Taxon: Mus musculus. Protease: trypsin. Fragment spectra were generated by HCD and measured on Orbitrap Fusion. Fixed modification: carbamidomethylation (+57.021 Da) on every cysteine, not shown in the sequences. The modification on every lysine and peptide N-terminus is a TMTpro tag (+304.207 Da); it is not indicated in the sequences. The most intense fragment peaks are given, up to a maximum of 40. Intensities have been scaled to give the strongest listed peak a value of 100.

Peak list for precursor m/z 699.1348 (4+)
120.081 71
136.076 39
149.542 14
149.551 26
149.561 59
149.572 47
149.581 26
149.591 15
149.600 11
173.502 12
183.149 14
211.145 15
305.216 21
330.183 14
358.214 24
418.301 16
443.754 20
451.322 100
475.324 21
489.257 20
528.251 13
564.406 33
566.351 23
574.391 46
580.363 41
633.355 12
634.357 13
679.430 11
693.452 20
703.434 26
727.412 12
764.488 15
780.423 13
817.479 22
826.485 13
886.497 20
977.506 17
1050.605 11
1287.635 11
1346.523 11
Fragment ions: 451.32: y(1), 580.36: y(2), 693.45: y(3), 764.49: y(4), 1050.61: y(7), 418.30: b(1), 475.32: b(2), 574.39: b(3), 703.43: b(4), 817.48: b(5), 977.51: b(6), 1287.64: b(8), 183.15: int PI-CO, 211.15: int PI, 358.21: int FPI, 120.08: immonium F, 136.08: immonium Y, 305.22: cleaved tag
Likeliest peptide: LGVENCYFPIFVSQAALEK
Posterior probability: 0.99
Alternative assignments: none close
PTMs: only the fixed ones
Chemical formula: C117[13C]14H203N25[15N]4O35S
Calculated mass: 2792.5068 Da
Mass error: +1.2 ppm
Bonds covered: 12 of 18
Protein's organism: Mus musculus
Order taken from the database: Y7-F8, P9-V12, S13-A15